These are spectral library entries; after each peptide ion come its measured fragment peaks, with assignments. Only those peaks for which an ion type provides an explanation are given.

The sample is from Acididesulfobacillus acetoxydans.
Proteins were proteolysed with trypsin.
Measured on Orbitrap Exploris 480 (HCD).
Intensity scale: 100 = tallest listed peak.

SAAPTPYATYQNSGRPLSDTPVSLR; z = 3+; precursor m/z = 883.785
131.08:9 [a2]
159.08:25 [b2]
171.11:15 [int PT-CO]
181.10:4 [int PT-H2O]
199.11:17 [int PT]
230.11:10 [b3]
233.13:8 [int PY-CO]
261.12:5 [int PY]
270.15:6 [int APT]
332.16:5 [int PYA]
672.41:15 [y6]
741.38:45 [y14-NH3++]
749.90:7 [y14++]
807.42:8 [y22+++]
813.93:7 [y15++]
831.10:4 [y23+++]
895.47:15 [y16++]
945.99:24 [y17++]
981.51:33 [y18++]
1063.05:16 [y19++]
1084.59:5 [y10]
1103.07:5 [y20-NH3++]
1111.58:100 [y20++]
1162.10:14 [y21++]
1202.11:6 [y22-NH3++]
1210.62:36 [y22++]
Confidence in the match: almost certain, 99%

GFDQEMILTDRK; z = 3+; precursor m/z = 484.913
120.08:75 [Imm-F]
129.10:81 [y1-H2O]
177.10:100 [a2]
303.22:16 [y2]
373.14:26 [int DQE]
519.29:39 [y4]
624.82:26 [y10++]
632.37:54 [y5]
745.46:30 [y6]
876.50:22 [y7]
1005.55:18 [y8]
Confidence in the match: almost certain, 99%

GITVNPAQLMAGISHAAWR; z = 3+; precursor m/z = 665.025
110.07:52 [Imm-H]
143.12:81 [a2]
171.11:40 [b2]
173.13:43 [int TV-CO]
175.12:26 [y1]
201.12:25 [int TV]
212.10:17 [int NP]
254.15:51 [b3-H2O]
272.16:59 [b3]
297.16:37 [int PAQ]
353.22:28 [b4-H2O]
410.24:31 [int PAQL]
411.20:21 [int NPAQ]
706.37:29 [y13++]
727.37:45 [y6]
746.38:18 [y14-NH3++]
754.90:100 [y14++]
811.92:49 [y15++]
897.46:54 [y8]
968.51:77 [y9]
1099.55:75 [y10]
1212.64:35 [y11]
1340.68:20 [y12]
Confidence in the match: almost certain, 99%

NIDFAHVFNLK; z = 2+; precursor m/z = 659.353
110.07:15 [Imm-H]
120.08:17 [Imm-F]
129.10:38 [y1-H2O]
130.09:10 [y1-NH3]
147.11:18 [y1]
200.14:100 [a2]
228.14:29 [b2]
343.16:18 [b3]
374.24:7 [y3]
379.23:11 [y6++]
488.28:9 [y8++]
521.31:26 [y4]
545.79:18 [y9++]
602.33:10 [y10++]
620.38:23 [y5]
650.85:9 [prec-NH3++]
698.33:8 [b6]
757.44:32 [y6]
828.48:22 [y7]
944.47:13 [b8]
975.55:23 [y8]
1090.57:65 [y9]
Confidence in the match: almost certain, 99%